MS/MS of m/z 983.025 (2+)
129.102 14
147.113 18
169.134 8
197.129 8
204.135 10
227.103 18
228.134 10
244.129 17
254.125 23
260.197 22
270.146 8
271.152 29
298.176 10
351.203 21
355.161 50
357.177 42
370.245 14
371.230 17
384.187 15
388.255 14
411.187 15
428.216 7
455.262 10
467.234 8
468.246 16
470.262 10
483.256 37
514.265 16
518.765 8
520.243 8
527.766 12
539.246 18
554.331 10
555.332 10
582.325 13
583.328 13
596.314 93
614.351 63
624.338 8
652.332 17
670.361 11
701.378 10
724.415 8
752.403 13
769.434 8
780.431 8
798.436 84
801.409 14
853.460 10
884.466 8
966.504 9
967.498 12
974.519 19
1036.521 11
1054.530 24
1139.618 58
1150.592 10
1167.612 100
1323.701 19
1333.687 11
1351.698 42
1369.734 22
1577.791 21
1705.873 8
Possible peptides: {"NRPLDGVTNSLPSPEQLK": "99%"}
Molecular formula: C84H141N25O29
Cleavages seen: 12 of 17
Residues the ladder does not order: N1-R2, P3-D5, G6-V7, P14-E15
Fragment annotation:
* 147.11 = y1
* 260.20 = y2
* 388.26 = y3
* 614.35 = y5
* 701.38 = y6
* 798.44 = y7
* 1369.73 = y13
* 271.15 = b2
* 596.31 = b5
* 752.40 = b7
* 853.46 = b8
* 967.50 = b9
* 1054.53 = b10
* 527.77 = b10²⁺
* 1167.61 = b11
* 1351.70 = b13
* 1577.79 = b15
* 129.10 = y1-H2O
* 370.25 = y3-H2O
* 371.23 = y3-NH3
* 780.43 = y7-H2O
* 254.13 = b2-NH3
* 1036.52 = b10-H2O
* 518.77 = b10-H2O²⁺
* 1150.59 = b11-NH3
* 1333.69 = b13-H2O
* 724.42 = a7
* 1139.62 = a11
* 1323.70 = a13
* 974.52 = precursor-NH3²⁺
* 227.10 = int(PE)
* 298.18 = int(SLP)
* 355.16 = int(PEQ)
* 411.19 = int(PSPE)
* 468.25 = int(PEQL)
* 539.25 = int(PSPEQ)
* 652.33 = int(PSPEQL)

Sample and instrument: Sample from Homo sapiens. Sample details: clinical group: histologically normal; time: adult; material: frontal cortex; extract: basic reversed-phase peptide fractionation; method: basic reversed-phase fractionation, LTQ Orbitrap Elite; fraction: 11. Peptides were fragmented with HCD.